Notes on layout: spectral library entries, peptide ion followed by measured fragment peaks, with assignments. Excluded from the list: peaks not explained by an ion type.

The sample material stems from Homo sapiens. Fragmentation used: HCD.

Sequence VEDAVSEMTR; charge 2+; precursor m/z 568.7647
[
159.076; I=2 [internal DA-CO]
175.118; I=10 [y1]
187.071; I=2 [internal DA]
201.123; I=67 [a2]
217.081; I=2 [internal SE]
229.117; I=36 [b2]
245.076; I=7 [internal ED]
259.140; I=3 [y2-NH3]
276.166; I=5 [y2]
286.139; I=9 [internal DAV]
298.103; I=2 [internal EDA-H2O]
316.114; I=9 [internal EDA]
344.144; I=30 [b3]
387.186; I=7 [a4]
390.179; I=2 [y3-NH3]
397.170; I=2 [b4-H2O]
407.206; I=17 [y3]
415.181; I=13 [b4]
536.246; I=11 [y4]
623.279; I=100 [y5]
722.348; I=49 [y6]
793.381; I=34 [y7]
908.410; I=70 [y8]
1019.443; I=6 [y9-H2O]
1037.457; I=11 [y9]
]
P(correct): 99%

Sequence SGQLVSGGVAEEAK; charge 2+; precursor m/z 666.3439
[
117.066; I=2 [a2]
145.061; I=8 [b2]
185.165; I=3 [internal LV-CO]
186.088; I=3 [internal GQ]
213.160; I=3 [internal LV]
218.150; I=5 [y2]
273.120; I=43 [b3]
329.184; I=3 [y3-H2O]
347.194; I=5 [y3]
358.210; I=7 [a4]
368.193; I=5 [b4-H2O]
369.176; I=4 [b4-NH3]
386.204; I=37 [b4]
457.279; I=7 [a5]
467.264; I=4 [b5-H2O]
468.248; I=7 [b5-NH3]
476.235; I=4 [y4]
485.274; I=21 [b5]
547.274; I=9 [y5]
572.306; I=4 [b6]
646.343; I=3 [y6]
686.346; I=3 [b8]
703.365; I=10 [y7]
760.386; I=29 [y8]
847.418; I=100 [y9]
946.486; I=36 [y10]
1059.568; I=13 [y11]
]
P(correct): 99%

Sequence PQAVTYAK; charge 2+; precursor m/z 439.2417
[
129.102; I=47 [y1-H2O]
130.086; I=41 [y1-NH3]
136.076; I=29 [imm. Y]
147.113; I=55 [y1]
198.124; I=42 [a2]
200.140; I=8 [y2-H2O]
218.150; I=47 [y2]
226.118; I=100 [b2]
237.123; I=9 [internal TY-CO]
254.150; I=13 [internal AVT-H2O]
265.118; I=10 [internal TY]
272.160; I=15 [internal AVT]
297.156; I=43 [b3]
299.170; I=8 [internal QAV]
381.213; I=26 [y3]
396.224; I=17 [b4]
479.263; I=12 [b5-H2O]
482.261; I=34 [y4]
581.330; I=14 [y5]
652.367; I=49 [y6]
780.422; I=11 [y7]
]
P(correct): 99%

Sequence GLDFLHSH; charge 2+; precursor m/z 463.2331
[
110.072; I=23 [imm. H]
120.082; I=11 [imm. F]
143.119; I=100 [a2]
156.078; I=14 [y1]
171.114; I=28 [b2]
225.099; I=22 [y2-H2O]
229.119; I=3 [internal LD]
235.109; I=15 [internal DF-CO]
243.110; I=26 [y2]
251.151; I=6 [internal LH]
263.104; I=6 [internal DF]
286.141; I=21 [b3]
320.665; I=5 [y5^2]
338.184; I=6 [internal LHS]
362.158; I=13 [y3-H2O]
376.189; I=2 [internal LDF]
378.179; I=10 [y6^2]
380.169; I=28 [y3]
398.220; I=7 [internal FLH]
405.215; I=3 [a4]
433.211; I=3 [b4]
434.721; I=3 [y7^2]
475.243; I=4 [y4-H2O]
485.254; I=10 [internal FLHS]
493.255; I=19 [y4]
513.248; I=14 [internal DFLH]
622.313; I=4 [y5-H2O]
640.323; I=17 [y5]
737.339; I=10 [y6-H2O]
755.351; I=42 [y6]
]
P(correct): 99%